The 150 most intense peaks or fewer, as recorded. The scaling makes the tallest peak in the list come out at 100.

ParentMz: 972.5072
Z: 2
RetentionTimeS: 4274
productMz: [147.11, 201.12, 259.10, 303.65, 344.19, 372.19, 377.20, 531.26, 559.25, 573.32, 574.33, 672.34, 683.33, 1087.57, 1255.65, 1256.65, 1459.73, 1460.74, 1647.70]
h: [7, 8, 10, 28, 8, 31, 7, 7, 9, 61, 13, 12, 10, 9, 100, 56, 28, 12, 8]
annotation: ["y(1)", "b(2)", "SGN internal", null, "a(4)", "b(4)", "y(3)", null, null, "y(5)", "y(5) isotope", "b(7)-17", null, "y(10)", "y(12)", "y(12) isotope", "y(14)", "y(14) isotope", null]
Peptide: LSGNIGFPASEVAQPVTEK - fairly confident
Mods: none
Chemical formula: C86H138N22O29
Precursor mass error: -0.1 ppm
Cleavages seen: 8 of 18
Source protein: UDP-N-acetylmuramoylalanine--D-glutamate ligase (murD, Q8DVE3)
Location: 143-161
Organism: Streptococcus mutans
Observed mass: 1943.000 Da

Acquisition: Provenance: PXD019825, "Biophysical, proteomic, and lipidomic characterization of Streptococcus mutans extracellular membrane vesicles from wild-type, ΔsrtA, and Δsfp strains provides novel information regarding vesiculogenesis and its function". In terms of species, the sample is from Streptococcus mutans serotype C. Sample details: material: cytoplasmic membrane; medium: Terleckyj defined medium; genotype: sfp deletion. Protein digestion was performed with trypsin. These spectra were measured on Q Exactive HF.